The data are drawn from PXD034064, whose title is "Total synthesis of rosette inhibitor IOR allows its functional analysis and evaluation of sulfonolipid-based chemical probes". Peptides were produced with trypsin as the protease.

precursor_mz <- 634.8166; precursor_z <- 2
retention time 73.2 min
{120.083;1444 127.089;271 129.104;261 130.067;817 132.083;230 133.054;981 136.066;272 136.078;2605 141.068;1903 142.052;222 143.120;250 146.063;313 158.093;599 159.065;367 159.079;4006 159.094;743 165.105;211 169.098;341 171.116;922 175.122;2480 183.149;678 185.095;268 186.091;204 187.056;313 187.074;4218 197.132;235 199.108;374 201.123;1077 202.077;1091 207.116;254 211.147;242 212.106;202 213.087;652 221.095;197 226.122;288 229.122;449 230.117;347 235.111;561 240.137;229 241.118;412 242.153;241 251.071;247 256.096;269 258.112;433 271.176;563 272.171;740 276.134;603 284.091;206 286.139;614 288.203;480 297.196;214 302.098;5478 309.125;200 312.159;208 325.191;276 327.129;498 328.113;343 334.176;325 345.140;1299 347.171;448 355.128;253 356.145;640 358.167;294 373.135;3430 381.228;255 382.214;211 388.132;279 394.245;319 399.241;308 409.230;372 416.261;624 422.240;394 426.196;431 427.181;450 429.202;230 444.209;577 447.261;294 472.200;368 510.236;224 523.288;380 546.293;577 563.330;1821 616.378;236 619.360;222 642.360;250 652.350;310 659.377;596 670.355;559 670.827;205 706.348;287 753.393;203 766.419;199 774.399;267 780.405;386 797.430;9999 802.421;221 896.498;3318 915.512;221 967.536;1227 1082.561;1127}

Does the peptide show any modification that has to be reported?
Yes, the peptide is modified: deamidation on N1.

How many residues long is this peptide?
11 residues long.

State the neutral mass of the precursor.
1267.619 Da, obtained as 2 × (m/z − 1.00728).

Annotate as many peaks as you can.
{"y(2) +LR": 288.203, "y(3) +Q": 416.261, "y(4) +F": 563.330, "y(6) +YA": 797.430, "y(7) +V": 896.498, "y(8) +A": 967.536, "y(9) +D": 1082.561, "b(3) +N[Deamidated]AD": 302.098, "b(4) +A": 373.135, "b(5) +V": 472.200, "y(1)-NH3": 158.093, "y(2)-NH3": 271.176, "y(6)-NH3": 780.405, "b(3)-H2O": 284.091, "b(4)-H2O": 355.128, "a(4)": 345.140, "a(5)": 444.209, "int. FQ": 276.134, "int. DAV": 286.139, "int. AVY": 334.176, "int. AFQ": 347.171, "int. YAFQ": 510.236, "F immonium": 120.083, "Y immonium": 136.078}

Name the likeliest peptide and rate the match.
{"N[Deamidated]ADAVYAFQLR": 0.99}